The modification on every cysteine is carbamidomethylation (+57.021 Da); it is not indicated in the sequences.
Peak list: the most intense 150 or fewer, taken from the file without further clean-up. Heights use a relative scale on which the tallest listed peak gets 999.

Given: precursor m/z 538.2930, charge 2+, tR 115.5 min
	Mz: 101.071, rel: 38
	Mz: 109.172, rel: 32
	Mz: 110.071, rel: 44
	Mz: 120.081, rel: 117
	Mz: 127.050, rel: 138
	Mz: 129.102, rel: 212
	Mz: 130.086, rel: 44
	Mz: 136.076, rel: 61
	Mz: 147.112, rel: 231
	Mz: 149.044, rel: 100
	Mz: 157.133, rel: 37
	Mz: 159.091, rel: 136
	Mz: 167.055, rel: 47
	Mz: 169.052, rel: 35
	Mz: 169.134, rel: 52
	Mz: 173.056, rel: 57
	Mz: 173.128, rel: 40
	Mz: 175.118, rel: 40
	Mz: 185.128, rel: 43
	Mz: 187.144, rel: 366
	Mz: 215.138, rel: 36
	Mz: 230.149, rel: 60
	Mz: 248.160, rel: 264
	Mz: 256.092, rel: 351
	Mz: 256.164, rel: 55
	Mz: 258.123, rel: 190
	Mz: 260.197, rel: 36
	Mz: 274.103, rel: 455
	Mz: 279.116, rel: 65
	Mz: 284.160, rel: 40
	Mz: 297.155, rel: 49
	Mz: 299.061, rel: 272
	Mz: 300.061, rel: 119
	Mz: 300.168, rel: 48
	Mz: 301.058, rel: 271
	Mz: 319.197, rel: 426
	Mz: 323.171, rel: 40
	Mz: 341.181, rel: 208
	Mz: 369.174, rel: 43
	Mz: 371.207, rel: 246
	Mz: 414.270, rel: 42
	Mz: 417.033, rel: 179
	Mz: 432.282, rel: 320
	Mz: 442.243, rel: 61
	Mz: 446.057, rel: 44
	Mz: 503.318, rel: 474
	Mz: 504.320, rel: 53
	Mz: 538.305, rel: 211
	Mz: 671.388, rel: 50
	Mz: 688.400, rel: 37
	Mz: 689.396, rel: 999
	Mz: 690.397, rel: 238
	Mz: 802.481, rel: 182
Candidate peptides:
- GDTLWAIATK (confidence 99%)
Mods: none | Formula: C49H78N12O15 | Mass error: +0.5 ppm | Share of listed intensity explained: 71% | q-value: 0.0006 | Measured neutral mass: 1074.571 Da | Order not shown by the fragments: G1-D2
Fragment ions: y1-H2O+ (129.102) | y1-NH3+ (130.086) | y1+ (147.112) | int(AI-CO) (157.133) | W immonium (159.091) | b2+ (173.056) | int(AI) (185.128) | int(TL-CO) (187.144) | int(TL) (215.138) | y2-H2O+ (230.149) | y2+ (248.160) | b3-H2O+ (256.092) | int(AIA) (256.164) | int(WA) (258.123) | b3+ (274.103) | int(LW) (300.168) | y3+ (319.197) | b4-H2O+ (369.174) | int(LWA) (371.207) | y4-H2O+ (414.270) | y4+ (432.282) | int(WAIA) (442.243) | y5+ (503.318) | y5+ isotope (504.320) | y6-H2O+ (671.388) | y6+ (689.396) | y6+ isotope (690.397) | y7+ (802.481)

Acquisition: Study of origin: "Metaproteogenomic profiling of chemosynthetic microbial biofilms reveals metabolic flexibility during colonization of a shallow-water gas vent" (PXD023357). Conditions of this sample: organism: microbial mat metagenome (Epsilon- and Gammaproteobacteria); material: filamentous microbial biofilm; setting: shallow-water marine gas vent, about 3 m depth; extract: total protein, Laemmli buffer and urea, in-gel trypsin digest; method: label-free nanoLC-MS/MS, C18, Q Exactive HF, data-dependent acquisition. Protease for the digest: trypsin.